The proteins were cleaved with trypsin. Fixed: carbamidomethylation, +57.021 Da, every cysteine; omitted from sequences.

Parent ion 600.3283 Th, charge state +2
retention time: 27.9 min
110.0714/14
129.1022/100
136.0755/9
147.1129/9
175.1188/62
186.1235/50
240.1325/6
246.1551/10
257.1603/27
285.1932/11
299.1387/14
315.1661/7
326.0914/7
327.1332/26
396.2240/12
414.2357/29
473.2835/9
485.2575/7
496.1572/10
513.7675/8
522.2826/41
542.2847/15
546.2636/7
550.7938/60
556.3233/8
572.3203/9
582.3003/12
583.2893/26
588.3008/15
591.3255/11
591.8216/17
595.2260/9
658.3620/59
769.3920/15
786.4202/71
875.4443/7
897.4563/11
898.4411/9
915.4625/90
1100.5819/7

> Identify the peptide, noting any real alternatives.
{"VGKEQGQNLAR": "99%"}

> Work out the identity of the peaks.
a2 = 129.10, y1 = 175.12, GK internal = 186.12, y2 = 246.16, b3 = 285.19, GKE internal = 315.17, b4-H2O = 396.22, b4 = 414.24, y4 = 473.28, y9-NH3++ = 513.77, y9++ = 522.28, y10++ = 550.79, parent-H2O++ = 591.33, y6 = 658.36, y7-NH3 = 769.39, y7 = 786.42, y8-H2O = 897.46, y8-NH3 = 898.44, y8 = 915.46, y10 = 1100.58

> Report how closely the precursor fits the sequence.
The computed m/z is 600.3282; the error is therefore +0.2 ppm.

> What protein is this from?
Ras-related protein Rap-1A (Rap1a, P62835), residues 126 to 136 (shared; other genes: 2).

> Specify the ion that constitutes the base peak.
The m/z 129.1022 peak is a2, meaning the first 2 residues (VG), charge 1+, minus CO.

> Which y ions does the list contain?
y1, y2, y4, y6, y7, y8, y9 and y10.